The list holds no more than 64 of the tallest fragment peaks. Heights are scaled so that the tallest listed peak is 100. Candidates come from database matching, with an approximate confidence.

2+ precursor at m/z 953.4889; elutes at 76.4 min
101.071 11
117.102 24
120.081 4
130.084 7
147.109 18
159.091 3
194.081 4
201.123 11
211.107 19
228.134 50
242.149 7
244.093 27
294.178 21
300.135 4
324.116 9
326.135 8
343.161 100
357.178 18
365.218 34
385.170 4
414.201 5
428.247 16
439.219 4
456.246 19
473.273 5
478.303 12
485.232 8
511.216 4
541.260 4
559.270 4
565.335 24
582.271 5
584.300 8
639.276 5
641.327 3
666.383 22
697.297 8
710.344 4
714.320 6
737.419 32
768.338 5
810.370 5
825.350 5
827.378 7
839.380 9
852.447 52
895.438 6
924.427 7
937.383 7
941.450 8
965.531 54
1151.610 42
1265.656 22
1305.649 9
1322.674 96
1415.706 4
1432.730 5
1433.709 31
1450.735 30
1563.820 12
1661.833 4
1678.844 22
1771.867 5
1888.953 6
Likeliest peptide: VQDLQGNWLDATSIAFK
Estimated confidence: 0.99
PTMs: none; Chemical formula: C86H132N22O27; Monoisotopic mass: 1904.9632 Da; Precursor mass error: +0.0 ppm; Observed mass: 1904.963 Da
Fragment annotation:
294.178  y(2)
365.218  y(3)
478.303  y(4)
565.335  y(5)
666.383  y(6)
737.419  y(7)
852.447  y(8)
965.531  y(9)
1151.610  y(10)
1265.656  y(11)
1322.674  y(12)
1450.735  y(13)
1563.820  y(14)
1678.844  y(15)
228.134  b(2)
343.161  b(3)
456.246  b(4)
584.300  b(5)
641.327  b(6)
941.450  b(8)
1305.649  y(12)-NH3
1432.730  y(13)-H2O
1433.709  y(13)-NH3
895.438  y(16)-NH3²⁺
211.107  b(2)-NH3
326.135  b(3)-NH3
439.219  b(4)-NH3
924.427  b(8)-NH3
428.247  a(4)
201.123  int. SI
242.149  int. LQ
244.093  int. QD
357.178  int. QDL
414.201  int. DLQG
101.071  imm. Q
120.081  imm. F
159.091  imm. W

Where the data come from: In terms of species, the sample is from Acipenser baerii. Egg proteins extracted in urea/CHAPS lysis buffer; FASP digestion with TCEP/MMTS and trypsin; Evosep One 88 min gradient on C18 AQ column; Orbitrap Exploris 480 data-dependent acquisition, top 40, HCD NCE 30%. The proteins had been digested by trypsin. Recorded on Orbitrap Exploris 480.